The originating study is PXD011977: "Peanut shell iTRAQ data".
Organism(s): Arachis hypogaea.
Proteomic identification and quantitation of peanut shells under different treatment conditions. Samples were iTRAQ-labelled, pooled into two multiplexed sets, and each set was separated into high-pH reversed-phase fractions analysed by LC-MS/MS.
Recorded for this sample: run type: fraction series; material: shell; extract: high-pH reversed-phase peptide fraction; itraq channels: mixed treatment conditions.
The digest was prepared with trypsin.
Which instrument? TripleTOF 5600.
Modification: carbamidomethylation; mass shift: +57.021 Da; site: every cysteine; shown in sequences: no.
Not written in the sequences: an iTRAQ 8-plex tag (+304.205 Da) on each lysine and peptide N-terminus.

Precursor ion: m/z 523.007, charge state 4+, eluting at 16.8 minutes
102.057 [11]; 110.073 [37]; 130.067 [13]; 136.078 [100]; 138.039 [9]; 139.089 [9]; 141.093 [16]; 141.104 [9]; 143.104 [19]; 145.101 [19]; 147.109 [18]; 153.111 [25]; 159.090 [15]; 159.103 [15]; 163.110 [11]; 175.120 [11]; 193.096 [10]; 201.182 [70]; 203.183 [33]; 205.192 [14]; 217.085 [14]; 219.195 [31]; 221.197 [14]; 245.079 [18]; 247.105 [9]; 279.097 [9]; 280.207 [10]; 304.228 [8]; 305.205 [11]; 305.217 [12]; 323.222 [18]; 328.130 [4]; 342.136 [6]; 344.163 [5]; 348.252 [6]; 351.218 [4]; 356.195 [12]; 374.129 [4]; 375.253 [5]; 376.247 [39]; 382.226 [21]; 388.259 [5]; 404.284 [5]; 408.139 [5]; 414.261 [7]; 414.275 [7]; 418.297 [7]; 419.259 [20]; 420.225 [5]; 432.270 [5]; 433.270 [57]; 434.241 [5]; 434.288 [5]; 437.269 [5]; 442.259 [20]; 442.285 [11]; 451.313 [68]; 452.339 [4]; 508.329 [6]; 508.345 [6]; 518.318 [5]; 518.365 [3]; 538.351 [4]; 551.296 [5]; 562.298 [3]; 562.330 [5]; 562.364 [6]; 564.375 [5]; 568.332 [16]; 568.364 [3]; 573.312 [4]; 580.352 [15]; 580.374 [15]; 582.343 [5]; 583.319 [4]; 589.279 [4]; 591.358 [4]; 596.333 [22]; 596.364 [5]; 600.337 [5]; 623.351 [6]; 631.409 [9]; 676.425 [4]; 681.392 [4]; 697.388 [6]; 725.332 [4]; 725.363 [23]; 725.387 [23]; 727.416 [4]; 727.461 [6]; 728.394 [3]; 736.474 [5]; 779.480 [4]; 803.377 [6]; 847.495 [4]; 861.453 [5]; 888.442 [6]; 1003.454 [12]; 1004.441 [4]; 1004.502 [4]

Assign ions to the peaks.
[(451.313, "y1 +K"), (580.352, "y2 +E"), (727.416, "y3 +F"), (376.247, "b1 +A"), (433.270, "b2 +G"), (596.333, "b3 +Y"), (725.387, "b4 +E"), (888.442, "b5 +Y"), (1003.454, "b6 +D"), (434.288, "y1-NH3"), (348.252, "a1"), (568.332, "a3"), (408.139, "int. EYD"), (136.078, "Y immonium")]

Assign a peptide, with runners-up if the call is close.
* AGYEYDEETFEK, probability 99%

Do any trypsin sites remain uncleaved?
No.

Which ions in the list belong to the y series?
y1, y2 and y3.

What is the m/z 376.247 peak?
Identity of m/z 376.247: b1 - the first residue (A), charge 1+.

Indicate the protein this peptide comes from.
Haloacid dehalogenase-like hydrolase domain-containing protein 3 (Ahy_A04g020648, A0A445DI91), residues 87 to 98; it is shared, with other genes numbering 1.